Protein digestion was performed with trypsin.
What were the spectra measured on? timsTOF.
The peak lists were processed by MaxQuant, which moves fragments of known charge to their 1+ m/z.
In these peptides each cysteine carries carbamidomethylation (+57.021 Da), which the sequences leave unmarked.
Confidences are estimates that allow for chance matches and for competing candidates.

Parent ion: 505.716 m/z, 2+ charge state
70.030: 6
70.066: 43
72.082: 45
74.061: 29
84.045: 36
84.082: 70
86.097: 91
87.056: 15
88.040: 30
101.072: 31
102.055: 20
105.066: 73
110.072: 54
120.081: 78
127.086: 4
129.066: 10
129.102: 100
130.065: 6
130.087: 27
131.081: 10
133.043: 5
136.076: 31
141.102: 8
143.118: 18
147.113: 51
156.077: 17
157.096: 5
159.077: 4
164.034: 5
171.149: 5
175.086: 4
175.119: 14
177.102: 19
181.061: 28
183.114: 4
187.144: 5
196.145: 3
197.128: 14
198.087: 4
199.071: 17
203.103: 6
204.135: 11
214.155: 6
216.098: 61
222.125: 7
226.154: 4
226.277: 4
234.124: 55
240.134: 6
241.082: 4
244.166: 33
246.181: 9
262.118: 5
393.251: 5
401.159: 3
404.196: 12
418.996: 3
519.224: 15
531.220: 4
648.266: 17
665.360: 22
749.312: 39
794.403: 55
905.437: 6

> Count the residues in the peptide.
Number of residues: 8.

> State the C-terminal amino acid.
Lysine, symbol K.

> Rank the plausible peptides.
NFTEDCPK - 99%

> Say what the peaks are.
147.113 [y_1+], 244.166 [y_2+], 404.196 [y_3+], 519.224 [y_4+], 648.266 [y_5+], 749.312 [y_6+], 262.118 [b_2+], 129.102 [y_1-H2O+], 130.087 [y_1-NH3+], 226.154 [y_2-H2O+], 87.056 [a_1+], 234.124 [a_2+], 70.066 [imm P], 74.061 [imm T], 84.045 [imm E-H2O], 84.082 [imm K-NH3], 88.040 [imm D], 102.055 [imm E], 120.081 [imm F], 133.043 [imm C(cam)]

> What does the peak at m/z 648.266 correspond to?
What appears at m/z 648.266 is y_5+, namely the last 5 residues (EDCPK), charge 1+.

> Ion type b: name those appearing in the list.
b2.

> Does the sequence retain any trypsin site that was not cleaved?
None were missed.

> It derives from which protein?
Importin-5 (Ipo5, Q8BKC5), residues 468 to 475.